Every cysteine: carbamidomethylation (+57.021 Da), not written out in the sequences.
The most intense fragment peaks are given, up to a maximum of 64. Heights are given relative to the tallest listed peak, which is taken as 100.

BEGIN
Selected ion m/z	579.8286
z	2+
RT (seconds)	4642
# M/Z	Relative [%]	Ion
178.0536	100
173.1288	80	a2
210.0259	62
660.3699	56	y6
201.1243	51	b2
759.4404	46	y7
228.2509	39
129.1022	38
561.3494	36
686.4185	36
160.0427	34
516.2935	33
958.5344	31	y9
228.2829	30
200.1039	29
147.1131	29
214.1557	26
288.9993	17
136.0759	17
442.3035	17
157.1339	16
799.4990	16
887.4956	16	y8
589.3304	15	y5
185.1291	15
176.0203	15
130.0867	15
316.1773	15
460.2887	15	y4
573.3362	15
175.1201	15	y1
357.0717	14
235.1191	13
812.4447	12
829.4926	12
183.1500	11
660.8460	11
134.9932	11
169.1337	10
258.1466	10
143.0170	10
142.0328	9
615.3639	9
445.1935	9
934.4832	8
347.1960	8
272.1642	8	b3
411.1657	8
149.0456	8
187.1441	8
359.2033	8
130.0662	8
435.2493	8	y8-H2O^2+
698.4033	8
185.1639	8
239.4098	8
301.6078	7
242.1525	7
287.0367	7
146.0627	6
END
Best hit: SIAQVAETLAR
How sure: secure
Formula: C49H87N15O17; Error: +1.9 ppm; Intensity explained: 28%

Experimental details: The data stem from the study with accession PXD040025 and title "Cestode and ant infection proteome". Organism(s): Temnothorax nylanderi. Cleaved with trypsin. Measured on Q Exactive HF (HCD).